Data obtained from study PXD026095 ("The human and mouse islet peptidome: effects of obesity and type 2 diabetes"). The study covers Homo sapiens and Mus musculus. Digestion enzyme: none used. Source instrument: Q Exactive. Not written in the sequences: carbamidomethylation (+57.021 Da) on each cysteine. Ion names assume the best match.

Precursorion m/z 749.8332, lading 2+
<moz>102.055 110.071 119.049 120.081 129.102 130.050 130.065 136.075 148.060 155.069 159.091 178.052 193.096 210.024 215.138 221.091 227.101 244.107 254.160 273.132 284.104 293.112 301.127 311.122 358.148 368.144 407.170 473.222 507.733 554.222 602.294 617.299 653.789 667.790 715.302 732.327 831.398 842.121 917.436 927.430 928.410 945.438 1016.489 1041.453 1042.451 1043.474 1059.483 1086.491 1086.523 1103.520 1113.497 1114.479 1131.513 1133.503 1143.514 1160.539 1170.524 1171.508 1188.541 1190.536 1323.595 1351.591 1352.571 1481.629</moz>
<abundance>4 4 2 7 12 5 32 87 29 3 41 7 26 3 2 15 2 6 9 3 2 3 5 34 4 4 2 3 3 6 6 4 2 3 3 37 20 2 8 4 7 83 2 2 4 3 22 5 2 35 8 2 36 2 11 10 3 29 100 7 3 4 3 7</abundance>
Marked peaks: E immonium 102.055, F immonium 120.081, y1-18 130.050, Y immonium 136.075, y1 148.060, W immonium 159.091, internal GY-28 193.096, internal GY 221.091, internal WG 244.107, b2 254.160, internal NW-28 273.132, y2-18 293.112, internal NW 301.127, y2 311.122, internal NWG 358.148, y3 368.144, internal WGY 407.170, b8^2 473.222, y4 554.222, b5 617.299, b11-17^2 667.790, b6-17 715.302, b6 732.327, b7 831.398, b8-18 927.430, b8-17 928.410, b8 945.438, a9 1103.520, b9-18 1113.497, b9 1131.513, a10 1160.539, b10-18 1170.524, b10-17 1171.508, b10 1188.541, b11 1351.591
What it could be:
1. RPFSEDVNWGYE 99%
Mods: none
Calculated mass: 1497.6525 Da
Error: -0.4 ppm
Source protein: Secretogranin-1 (Chgb, P16014)
Residues: 574-585
Neutral mass: 1497.652 Da